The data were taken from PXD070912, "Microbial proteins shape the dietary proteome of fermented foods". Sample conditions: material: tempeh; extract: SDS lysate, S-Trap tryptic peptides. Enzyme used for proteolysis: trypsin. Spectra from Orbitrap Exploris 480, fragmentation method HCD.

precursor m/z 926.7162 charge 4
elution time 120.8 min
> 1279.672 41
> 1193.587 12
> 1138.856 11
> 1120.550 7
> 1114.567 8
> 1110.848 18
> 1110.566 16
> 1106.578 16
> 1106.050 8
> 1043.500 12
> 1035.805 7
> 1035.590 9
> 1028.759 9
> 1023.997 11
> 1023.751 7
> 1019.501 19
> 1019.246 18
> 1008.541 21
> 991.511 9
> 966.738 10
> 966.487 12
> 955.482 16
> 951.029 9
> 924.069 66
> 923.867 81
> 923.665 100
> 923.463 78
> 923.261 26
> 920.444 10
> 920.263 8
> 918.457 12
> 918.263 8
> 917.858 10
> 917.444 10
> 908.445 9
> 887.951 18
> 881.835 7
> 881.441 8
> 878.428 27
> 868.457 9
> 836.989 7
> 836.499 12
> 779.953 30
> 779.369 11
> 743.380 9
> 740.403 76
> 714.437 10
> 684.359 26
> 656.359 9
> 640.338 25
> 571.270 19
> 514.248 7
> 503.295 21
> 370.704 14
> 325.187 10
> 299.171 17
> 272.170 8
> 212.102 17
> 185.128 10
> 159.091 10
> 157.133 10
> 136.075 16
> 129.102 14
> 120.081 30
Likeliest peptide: AIEAEGIPFTYVSSNFFAGYFLPNLSQPGATAAPR
Confidence: 0.90
Modified residues: none
Chemical formula: C173H251N41O50
Calculated monoisotopic mass: 3702.8358 Da
Explained intensity: 27%
Backbone bonds with an ion: 9 of 34
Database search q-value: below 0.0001
Peak assignments: imm F (120.081), imm Y (136.075), a2 (157.133), b2 (185.128), y2 (272.170), internal LPN (325.187), y8(2+) (370.704), b5 (514.248), b6 (571.270), y13(2+) (640.338), a7 (656.359), b7 (684.359), y8 (740.403), y9 (868.457), y10 (955.482), y13 (1279.672)